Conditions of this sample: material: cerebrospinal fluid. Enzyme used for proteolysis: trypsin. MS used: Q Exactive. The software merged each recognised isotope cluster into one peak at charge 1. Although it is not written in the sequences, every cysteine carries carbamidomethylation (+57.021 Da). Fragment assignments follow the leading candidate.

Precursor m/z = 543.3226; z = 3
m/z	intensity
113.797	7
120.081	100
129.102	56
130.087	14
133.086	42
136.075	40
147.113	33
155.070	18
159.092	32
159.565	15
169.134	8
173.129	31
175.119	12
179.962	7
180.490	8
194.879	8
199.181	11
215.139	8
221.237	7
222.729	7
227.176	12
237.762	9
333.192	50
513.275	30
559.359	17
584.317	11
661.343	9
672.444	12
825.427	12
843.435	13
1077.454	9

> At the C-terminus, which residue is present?
Residue: lysine (K).

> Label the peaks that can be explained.
y1	147.113
y2	333.192
y4	559.359
y5	672.444
b4	513.275
b5	584.317
b8	843.435
y1-H2O	129.102
y1-NH3	130.087
b8-H2O	825.427
imm W	159.092

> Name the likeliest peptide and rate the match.
1. IRQDATASLILLWK (prob. 99%)

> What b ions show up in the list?
b4, b5 and b8.

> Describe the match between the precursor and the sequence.
Theoretical m/z = 543.3225, thus error = +0.1 ppm.